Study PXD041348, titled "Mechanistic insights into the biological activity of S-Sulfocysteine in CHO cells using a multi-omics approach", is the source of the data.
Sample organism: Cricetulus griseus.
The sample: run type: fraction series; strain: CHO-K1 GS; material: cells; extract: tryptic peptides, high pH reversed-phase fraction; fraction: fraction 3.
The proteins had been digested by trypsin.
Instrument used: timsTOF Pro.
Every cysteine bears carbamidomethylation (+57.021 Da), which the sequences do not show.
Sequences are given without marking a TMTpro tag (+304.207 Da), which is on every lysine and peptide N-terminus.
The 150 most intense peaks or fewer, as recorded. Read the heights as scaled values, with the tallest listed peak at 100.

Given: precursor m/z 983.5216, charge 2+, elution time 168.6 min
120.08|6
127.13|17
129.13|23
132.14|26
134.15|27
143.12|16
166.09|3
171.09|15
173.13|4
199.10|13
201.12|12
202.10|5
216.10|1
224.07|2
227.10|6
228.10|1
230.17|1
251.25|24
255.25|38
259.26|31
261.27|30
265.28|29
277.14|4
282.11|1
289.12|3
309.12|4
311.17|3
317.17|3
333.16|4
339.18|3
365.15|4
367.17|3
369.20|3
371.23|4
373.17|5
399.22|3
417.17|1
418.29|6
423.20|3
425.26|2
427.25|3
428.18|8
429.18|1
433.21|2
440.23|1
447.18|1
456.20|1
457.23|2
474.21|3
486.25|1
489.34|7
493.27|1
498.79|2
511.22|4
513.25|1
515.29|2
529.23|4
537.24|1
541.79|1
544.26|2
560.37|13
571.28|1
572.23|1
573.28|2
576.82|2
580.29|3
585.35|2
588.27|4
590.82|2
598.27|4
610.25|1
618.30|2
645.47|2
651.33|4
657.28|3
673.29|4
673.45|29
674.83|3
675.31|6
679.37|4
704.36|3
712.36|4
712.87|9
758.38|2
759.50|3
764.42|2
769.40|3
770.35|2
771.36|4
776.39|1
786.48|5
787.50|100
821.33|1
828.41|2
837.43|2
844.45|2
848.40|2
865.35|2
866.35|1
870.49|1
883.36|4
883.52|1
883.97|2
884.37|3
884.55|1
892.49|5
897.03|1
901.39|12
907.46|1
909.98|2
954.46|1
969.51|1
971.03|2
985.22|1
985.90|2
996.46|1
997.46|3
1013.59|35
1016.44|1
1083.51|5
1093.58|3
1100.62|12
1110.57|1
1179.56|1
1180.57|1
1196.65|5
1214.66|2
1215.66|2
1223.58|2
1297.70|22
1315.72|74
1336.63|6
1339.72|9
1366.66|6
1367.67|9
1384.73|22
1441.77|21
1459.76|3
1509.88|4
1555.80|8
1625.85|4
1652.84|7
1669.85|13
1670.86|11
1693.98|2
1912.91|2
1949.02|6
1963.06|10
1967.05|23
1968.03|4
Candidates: {"LAALNPESNTSGLDIF": "99%"}
Modifications: only the fixed ones
Calculated monoisotopic mass: 1965.0380 Da
Share of listed intensity explained: 48%
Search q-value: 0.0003
Observed mass: 1965.029 Da
Order not fixed by the main ion series: S11-G12, L13-I15
Fragment annotation:
mz,ion
166.09,y1
651.33,y6
1179.56,y11
418.29,b1
489.34,b2
560.37,b3
673.45,b4
787.50,b5
884.55,b6
1013.59,b7
1100.62,b8
1214.66,b9
1315.72,b10
1459.76,b12
848.40,y8-H2O
1196.65,b9-H2O
1297.70,b10-H2O
1384.73,b11-H2O
1441.77,b12-H2O
1555.80,b13-NH3
1669.85,b14-H2O
759.50,a5
216.10,int. NT
373.17,int. SGLD
399.22,int. GLDI
120.08,Imm-F
127.13,reporter ion
129.13,reporter ion
132.14,reporter ion
134.15,reporter ion
1180.57,y11 13C
1215.66,b9 13C
1670.86,b14-H2O 13C